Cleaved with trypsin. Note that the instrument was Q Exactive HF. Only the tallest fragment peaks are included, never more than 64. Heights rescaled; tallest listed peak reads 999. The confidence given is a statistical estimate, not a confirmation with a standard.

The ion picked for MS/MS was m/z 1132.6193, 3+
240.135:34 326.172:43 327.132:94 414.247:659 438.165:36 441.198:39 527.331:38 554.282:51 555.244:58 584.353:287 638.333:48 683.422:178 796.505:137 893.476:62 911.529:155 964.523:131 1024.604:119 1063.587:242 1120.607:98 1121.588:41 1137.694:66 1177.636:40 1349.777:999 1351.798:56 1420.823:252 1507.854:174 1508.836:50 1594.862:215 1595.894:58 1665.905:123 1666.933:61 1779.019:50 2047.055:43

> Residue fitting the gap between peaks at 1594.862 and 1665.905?
A gap of 71.043 fits alanine (A), residue mass 71.037.

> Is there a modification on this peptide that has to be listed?
No modification to report.

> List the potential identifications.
{"TPRPADLAAAVGGPDVEIASSAPDLLDIVGLPAAR": 0.90}

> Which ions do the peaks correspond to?
240.135 (PAA internal) | 326.172 (PDL internal) | 327.132 (GGPD internal) | 414.247 (y4) | 441.198 (PDVE internal) | 527.331 (y5) | 554.282 (PDVEI internal) | 584.353 (y6) | 638.333 (b6) | 683.422 (y7) | 796.505 (y8) | 893.476 (b9) | 911.529 (y9) | 964.523 (b10) | 1024.604 (y10) | 1063.587 (b11) | 1120.607 (b12) | 1137.694 (y11) | 1177.636 (b13) | 1349.777 (y13) | 1420.823 (y14) | 1507.854 (y15) | 1594.862 (y16) | 1665.905 (y17) | 1779.019 (y18) | 2047.055 (b22)